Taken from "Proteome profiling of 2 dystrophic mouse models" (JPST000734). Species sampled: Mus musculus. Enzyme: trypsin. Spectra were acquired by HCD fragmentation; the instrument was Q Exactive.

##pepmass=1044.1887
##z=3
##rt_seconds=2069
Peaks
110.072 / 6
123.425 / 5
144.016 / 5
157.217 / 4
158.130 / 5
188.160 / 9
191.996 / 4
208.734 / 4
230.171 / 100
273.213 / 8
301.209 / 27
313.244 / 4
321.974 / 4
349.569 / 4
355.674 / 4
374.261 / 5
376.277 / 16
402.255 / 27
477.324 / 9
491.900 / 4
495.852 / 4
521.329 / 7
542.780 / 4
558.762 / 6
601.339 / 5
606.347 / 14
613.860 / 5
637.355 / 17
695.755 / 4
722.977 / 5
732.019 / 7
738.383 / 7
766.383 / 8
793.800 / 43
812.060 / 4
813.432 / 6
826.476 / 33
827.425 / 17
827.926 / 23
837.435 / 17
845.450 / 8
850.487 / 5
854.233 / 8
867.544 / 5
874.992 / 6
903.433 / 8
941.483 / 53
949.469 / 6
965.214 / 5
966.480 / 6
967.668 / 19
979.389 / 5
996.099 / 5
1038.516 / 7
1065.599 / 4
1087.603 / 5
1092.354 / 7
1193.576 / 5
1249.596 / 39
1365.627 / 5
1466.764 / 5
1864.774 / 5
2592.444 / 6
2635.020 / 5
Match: (tmt)-ATFGC(cam)HETYK(tmt)LDGPEEAEC(cam)TK(tmt)
Confidence in the match: firm, 98%
Competing matches: n/a
Mods: a TMT 6/10/11-plex tag on the N-terminus, carbamidomethylation on C5, a TMT 6/10/11-plex tag on K10, carbamidomethylation on C19 and a TMT 6/10/11-plex tag on K21
Molecular formula: C127[13C]12H215N30[15N]3O44S2
Precursor error: +2.8 ppm
Cleavages seen: 12 of 20
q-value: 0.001
Measured neutral mass: 3129.544 Da
Stretches of unproven order: F3-G4, E7-K10, L11-D12, G13-E15, A17-E18
Assigned peaks: y_1 376.277, y_2 477.324, y_3 637.355, y_5 837.435, y_6 966.480, y_9 1249.596, b_1 301.209, b_2 402.255, b_4 606.347, b_5 766.383, b_6 903.433, b_10^2 827.425, b_12^2 941.483, a_1 273.213, a_2 374.261, a_3 521.329, a_5 738.383, prec-NH3^3 1038.516, Imm-H 110.072, intact tag 230.171, b_10^2 iso1 827.926